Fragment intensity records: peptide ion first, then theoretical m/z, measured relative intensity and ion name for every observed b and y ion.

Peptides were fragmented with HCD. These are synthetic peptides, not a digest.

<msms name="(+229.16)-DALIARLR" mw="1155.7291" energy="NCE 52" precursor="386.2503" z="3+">
<mass_to_charge>175.119 288.203 314.716 345.197 416.234 529.318</mass_to_charge>
<y>400 90 10 1000 330 50</y>
<ann>"y_1" "y_2" "y_5++" "b_1" "b_2" "b_3"</ann>
</msms>

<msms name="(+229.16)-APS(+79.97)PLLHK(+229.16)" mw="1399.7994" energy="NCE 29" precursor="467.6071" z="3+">
<mass_to_charge>257.171 301.207 313.713 370.255 376.276 418.781 513.335 565.258 626.419 739.503 775.395 888.479</mass_to_charge>
<y>1000 120 380 30 570 750 700 70 150 20 100 40</y>
<ann>"y_2++" "b_1" "y_3++" "y_4++" "y_1" "y_5++" "y_2" "b_3" "y_3" "y_4" "b_5" "b_6"</ann>
</msms>

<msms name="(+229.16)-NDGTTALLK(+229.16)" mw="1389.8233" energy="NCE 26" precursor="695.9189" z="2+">
<mass_to_charge>344.213 376.276 459.240 489.360 516.262 602.444 617.309 673.481 718.357 774.529 789.394 875.576 902.478 932.598 1015.562 1047.625</mass_to_charge>
<y>190 590 1000 290 100 230 150 130 170 180 260 70 370 910 420 220</y>
<ann>"b_1" "y_1" "b_2" "y_2" "b_3" "y_3" "b_4" "y_4" "b_5" "y_5" "b_6" "y_6" "b_7" "y_7" "b_8" "y_8"</ann>
</msms>

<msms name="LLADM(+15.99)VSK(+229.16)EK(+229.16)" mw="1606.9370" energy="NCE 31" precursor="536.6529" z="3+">
<mass_to_charge>227.175 298.213 376.276 413.239 431.792 475.308 505.318 524.842 560.275 598.360 655.873 691.392 747.934</mass_to_charge>
<y>330 40 170 30 120 760 110 400 10 240 410 1000 90</y>
<ann>"b_2" "b_3" "y_1" "b_4" "y_3++" "y_4++" "y_2" "y_5++" "b_5" "y_6++" "y_7++" "y_8++" "y_9++"</ann>
</msms>

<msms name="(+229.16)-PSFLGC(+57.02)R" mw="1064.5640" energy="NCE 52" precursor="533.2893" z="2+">
<mass_to_charge>175.119 335.150 392.171 414.255 505.255 561.323 652.324 674.407</mass_to_charge>
<y>920 80 150 1000 110 570 100 80</y>
<ann>"y_1" "y_2" "y_3" "b_2" "y_4" "b_3" "y_5" "b_4"</ann>
</msms>

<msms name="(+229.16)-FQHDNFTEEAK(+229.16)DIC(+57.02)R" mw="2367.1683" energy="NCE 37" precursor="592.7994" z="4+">
<mass_to_charge>175.119 321.682 335.150 377.239 379.195 436.217 448.234 460.763 496.281 505.297 509.751 560.803 563.261 621.967 624.796 625.324 640.988 642.356 675.848 749.382 757.383 806.404 863.917 871.426 903.465</mass_to_charge>
<y>300 270 60 230 850 630 370 30 240 1000 130 310 50 40 30 500 50 220 790 420 120 400 280 50 70</y>
<ann>"y_1" "b_3++" "y_2" "b_1" "b_4++" "b_5++" "y_3" "y_5++" "y_6++" "b_2" "b_6++" "y_7++" "y_4" "y_13+++" "b_8++" "y_8++" "b_12+++" "b_3" "y_9++" "y_10++" "b_4" "y_11++" "y_12++" "b_5" "b_11++"</ann>
</msms>